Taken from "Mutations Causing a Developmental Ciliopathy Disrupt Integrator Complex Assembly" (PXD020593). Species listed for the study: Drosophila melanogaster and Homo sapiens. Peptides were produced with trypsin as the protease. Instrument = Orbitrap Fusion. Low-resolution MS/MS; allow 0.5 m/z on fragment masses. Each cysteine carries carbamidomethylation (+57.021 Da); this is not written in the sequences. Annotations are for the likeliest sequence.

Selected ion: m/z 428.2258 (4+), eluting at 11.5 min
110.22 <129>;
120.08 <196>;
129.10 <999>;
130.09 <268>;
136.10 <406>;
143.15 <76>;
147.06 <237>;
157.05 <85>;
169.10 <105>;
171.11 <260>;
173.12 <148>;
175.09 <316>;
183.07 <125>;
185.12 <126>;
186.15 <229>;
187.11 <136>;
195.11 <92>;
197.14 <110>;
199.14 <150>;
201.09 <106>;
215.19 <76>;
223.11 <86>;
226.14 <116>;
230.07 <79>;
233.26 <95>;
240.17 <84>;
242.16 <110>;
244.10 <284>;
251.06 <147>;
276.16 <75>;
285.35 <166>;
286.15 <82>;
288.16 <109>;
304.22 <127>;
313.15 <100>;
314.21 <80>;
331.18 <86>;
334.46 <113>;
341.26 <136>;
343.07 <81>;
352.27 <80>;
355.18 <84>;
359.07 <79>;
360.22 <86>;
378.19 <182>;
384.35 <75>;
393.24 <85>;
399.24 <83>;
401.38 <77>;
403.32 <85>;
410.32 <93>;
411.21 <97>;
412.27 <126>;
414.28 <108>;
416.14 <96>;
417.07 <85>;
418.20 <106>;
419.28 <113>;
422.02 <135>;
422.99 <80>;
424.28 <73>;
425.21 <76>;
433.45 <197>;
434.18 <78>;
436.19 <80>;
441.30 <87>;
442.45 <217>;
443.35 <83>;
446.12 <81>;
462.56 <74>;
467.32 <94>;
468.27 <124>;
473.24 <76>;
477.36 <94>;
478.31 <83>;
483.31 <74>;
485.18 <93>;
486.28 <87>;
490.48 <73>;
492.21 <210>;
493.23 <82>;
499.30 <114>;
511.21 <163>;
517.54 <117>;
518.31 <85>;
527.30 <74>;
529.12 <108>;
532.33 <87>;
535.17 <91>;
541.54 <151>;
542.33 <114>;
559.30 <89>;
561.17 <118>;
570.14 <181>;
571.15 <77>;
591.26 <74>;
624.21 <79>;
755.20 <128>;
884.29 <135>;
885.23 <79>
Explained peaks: imm(H) 110.22; a2 171.11; y1 175.09; b2 199.14; y2 304.22; y8-H2O 2+ 483.31; y8 2+ 492.21; b5-H2O 511.21; b5 529.12; y4 570.14; y4 isotope 571.15; y10 2+ 591.26; y6 755.20; y7 884.29; y7 isotope 885.23
Putative peptide: VVDNTVVVEGKHEER (confident, 99%)
Modified residues: none | Molecular formula: C72H120N22O26 | Intensity explained: 17% | Bonds covered: 8 of 14 | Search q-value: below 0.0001 | Species: Drosophila melanogaster